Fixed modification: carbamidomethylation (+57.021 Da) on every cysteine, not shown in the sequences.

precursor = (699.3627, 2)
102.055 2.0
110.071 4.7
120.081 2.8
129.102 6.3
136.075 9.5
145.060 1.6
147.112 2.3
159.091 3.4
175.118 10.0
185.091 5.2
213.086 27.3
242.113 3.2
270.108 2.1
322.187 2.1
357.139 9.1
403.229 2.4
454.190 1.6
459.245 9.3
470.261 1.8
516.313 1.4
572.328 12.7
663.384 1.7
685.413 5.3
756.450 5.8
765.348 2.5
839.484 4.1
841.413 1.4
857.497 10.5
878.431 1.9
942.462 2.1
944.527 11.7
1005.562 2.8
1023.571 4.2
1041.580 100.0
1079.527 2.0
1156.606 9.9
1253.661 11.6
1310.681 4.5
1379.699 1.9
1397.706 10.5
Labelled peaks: y1 175.118; y2 322.187; y3 459.245; y4 572.328; y5 685.413; y6 756.450; y7 857.497; y8 944.527; y9 1041.580; y10 1156.606; y11 1253.661; y12 1310.681; b2 145.060; b3 242.113; b4 357.139; b5 454.190; y7-H2O 839.484; y9-H2O 1023.571; precursor 1397.706; int(PS) 185.091; int(PD) 213.086; int(GPD) 270.108; int(PSTAI) 470.261; imm. H 110.071; imm. F 120.081
Best candidate: SGPDPSTAILHFR
Match probability: 99%
Alternatives: n/a
Mods: none
Formula: C62H96N18O19
Monoisotopic mass: 1396.7099 Da
Mass error: +0.7 ppm
Matched intensity: 86%
Bond coverage: 12 of 12
Precursor neutral mass: 1396.711 Da
Peptide ends: one end was not made by the enzyme
Order taken from the database: none

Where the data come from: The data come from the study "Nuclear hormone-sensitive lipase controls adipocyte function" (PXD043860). The sample was prepared from Homo sapiens. Digestion was done with trypsin. Mass spectrometer used: Q Exactive. Processing: isotope clusters collapsed and converted to charge 1; other peaks left as measured.